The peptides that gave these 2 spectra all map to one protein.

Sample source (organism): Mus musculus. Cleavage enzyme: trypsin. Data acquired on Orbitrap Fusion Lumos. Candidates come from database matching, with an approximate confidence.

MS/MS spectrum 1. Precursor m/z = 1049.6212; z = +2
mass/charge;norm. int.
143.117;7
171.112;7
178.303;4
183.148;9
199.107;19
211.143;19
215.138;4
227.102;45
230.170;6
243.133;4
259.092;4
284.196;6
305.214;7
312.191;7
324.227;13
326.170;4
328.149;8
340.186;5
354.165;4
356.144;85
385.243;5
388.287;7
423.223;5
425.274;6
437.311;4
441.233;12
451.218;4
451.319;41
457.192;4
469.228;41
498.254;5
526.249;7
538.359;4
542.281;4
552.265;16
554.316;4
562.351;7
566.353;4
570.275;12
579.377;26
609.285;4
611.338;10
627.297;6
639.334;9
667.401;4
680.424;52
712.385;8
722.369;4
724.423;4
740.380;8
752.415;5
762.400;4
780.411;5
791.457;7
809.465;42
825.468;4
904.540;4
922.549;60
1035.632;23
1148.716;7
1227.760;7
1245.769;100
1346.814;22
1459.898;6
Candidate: GLLPEELTPLILETQK(tmtpro) (99%)
Assigned peaks:
m/z 451.319: y1
m/z 579.377: y2
m/z 680.424: y3
m/z 809.465: y4
m/z 922.549: y5
m/z 1035.632: y6
m/z 1148.716: y7
m/z 1245.769: y8
m/z 1346.814: y9
m/z 1459.898: y10
m/z 171.112: b2
m/z 284.196: b3
m/z 639.334: b6
m/z 752.415: b7
m/z 562.351: y2-NH3
m/z 791.457: y4-H2O
m/z 904.540: y5-H2O
m/z 1227.760: y8-H2O
m/z 143.117: a2
m/z 611.338: a6
m/z 724.423: a7
m/z 183.148: int. LP-CO
m/z 199.107: int. TP
m/z 211.143: int. LP
m/z 215.138: int. LT
m/z 227.102: int. PE
m/z 243.133: int. EL
m/z 259.092: int. EE
m/z 312.191: int. LTP
m/z 324.227: int. LLP
m/z 340.186: int. LPE
m/z 356.144: int. PEE
m/z 425.274: int. LTPL
m/z 437.311: int. PLIL
m/z 441.233: int. ELTP
m/z 469.228: int. LPEE
m/z 566.353: int. PLILE
m/z 570.275: int. PEELT
m/z 667.401: int. PLILET
m/z 305.214: cleaved tag

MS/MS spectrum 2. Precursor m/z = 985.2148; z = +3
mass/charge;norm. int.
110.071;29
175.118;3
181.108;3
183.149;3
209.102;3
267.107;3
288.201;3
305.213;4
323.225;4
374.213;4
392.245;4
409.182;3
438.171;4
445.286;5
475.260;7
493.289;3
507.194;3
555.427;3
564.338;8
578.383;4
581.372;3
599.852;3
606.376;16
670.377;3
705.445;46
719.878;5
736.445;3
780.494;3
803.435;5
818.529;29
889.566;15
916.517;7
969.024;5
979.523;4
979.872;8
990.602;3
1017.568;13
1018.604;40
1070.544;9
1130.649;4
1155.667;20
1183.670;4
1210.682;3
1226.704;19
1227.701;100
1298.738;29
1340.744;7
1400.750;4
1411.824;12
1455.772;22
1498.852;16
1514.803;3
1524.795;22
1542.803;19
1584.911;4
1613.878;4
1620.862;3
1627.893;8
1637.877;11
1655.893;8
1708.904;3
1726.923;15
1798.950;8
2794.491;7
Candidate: (tmtpro)-STLVIAEHANDSLAPITLNTITAAGR (99%)
Assigned peaks:
m/z 175.118: y1
m/z 374.213: y4
m/z 475.260: y5
m/z 803.435: y8
m/z 916.517: y9
m/z 1017.568: y10
m/z 1130.649: y11
m/z 1227.701: y12
m/z 1298.738: y13
m/z 1411.824: y14
m/z 1498.852: y15
m/z 1613.878: y16
m/z 1798.950: y18
m/z 392.245: b1
m/z 493.289: b2
m/z 606.376: b3
m/z 705.445: b4
m/z 818.529: b5
m/z 889.566: b6
m/z 1018.604: b7
m/z 1155.667: b8
m/z 1226.704: b9
m/z 1340.744: b10
m/z 1455.772: b11
m/z 1542.803: b12
m/z 1655.893: b13
m/z 1726.923: b14
m/z 1210.682: y12-NH3
m/z 719.878: b11-NH3^2
m/z 1524.795: b12-H2O
m/z 1637.877: b13-H2O
m/z 1708.904: b14-H2O
m/z 578.383: a3
m/z 1514.803: a12
m/z 1627.893: a13
m/z 181.108: int. HA-CO
m/z 209.102: int. HA
m/z 267.107: int. EH
m/z 409.182: int. AEHA
m/z 438.171: int. HAND
m/z 110.071: immonium H
m/z 305.213: cleaved tag

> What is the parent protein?
Electron transfer flavoprotein subunit alpha, mitochondrial (Etfa, Q99LC5).

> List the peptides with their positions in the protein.
STLVIAEHANDSLAPITLNTITAAGR (21-46), GLLPEELTPLILETQK (86-101).

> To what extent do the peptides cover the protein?
13%, that is 42 of 333 residues.